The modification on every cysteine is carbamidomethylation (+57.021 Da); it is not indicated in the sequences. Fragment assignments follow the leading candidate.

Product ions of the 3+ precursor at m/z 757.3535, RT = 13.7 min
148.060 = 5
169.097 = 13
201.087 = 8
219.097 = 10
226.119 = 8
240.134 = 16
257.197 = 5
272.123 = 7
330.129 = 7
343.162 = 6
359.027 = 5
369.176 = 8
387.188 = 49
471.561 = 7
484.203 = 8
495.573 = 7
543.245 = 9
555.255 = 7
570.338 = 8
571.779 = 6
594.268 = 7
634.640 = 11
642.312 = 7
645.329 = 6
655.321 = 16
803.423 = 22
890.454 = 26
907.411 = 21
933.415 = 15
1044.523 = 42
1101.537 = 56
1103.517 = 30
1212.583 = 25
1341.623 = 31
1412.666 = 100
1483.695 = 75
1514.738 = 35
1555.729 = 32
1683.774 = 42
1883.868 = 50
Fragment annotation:
y1 148.060
y2 219.097
y4 387.188
b13 1212.583
b14 1341.623
b15 1412.666
b16 1483.695
b18 1683.774
b20 1883.868
y2-H2O 201.087
y3-H2O 272.123
y4-H2O 369.176
b2-NH3 169.097
b3-NH3 226.119
b20-H2O++ 933.415
int(PAA) 240.134
int(EAE) 330.129
int(AEAA) 343.162
int(PAAED) 484.203
Interpretation: GKGSKPAAEDAEAEAAAEEAPAAE (0.90)
Modifications: none; Theoretical neutral mass: 2269.0346 Da; Error: +1.8 ppm; Bond coverage: 8 of 23; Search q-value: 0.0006; Organism: Chlamydomonas reinhardtii; Neutral mass: 2269.039 Da; Stretches of unproven order: G1-A13, A17-E18, E19-A20, P21-A22

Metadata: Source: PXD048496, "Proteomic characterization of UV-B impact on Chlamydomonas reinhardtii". In terms of species, the sample is from Chlamydomonas reinhardtii. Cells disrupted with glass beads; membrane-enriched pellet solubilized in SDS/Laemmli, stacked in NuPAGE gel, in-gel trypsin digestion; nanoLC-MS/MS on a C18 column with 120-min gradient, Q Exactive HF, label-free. Experimental condition: material: cells, membrane-enriched pellet; treatment: control (UV-B blocked); time: 16 h; medium: High Salt Medium. Protease used: trypsin. These spectra were measured on Q Exactive HF.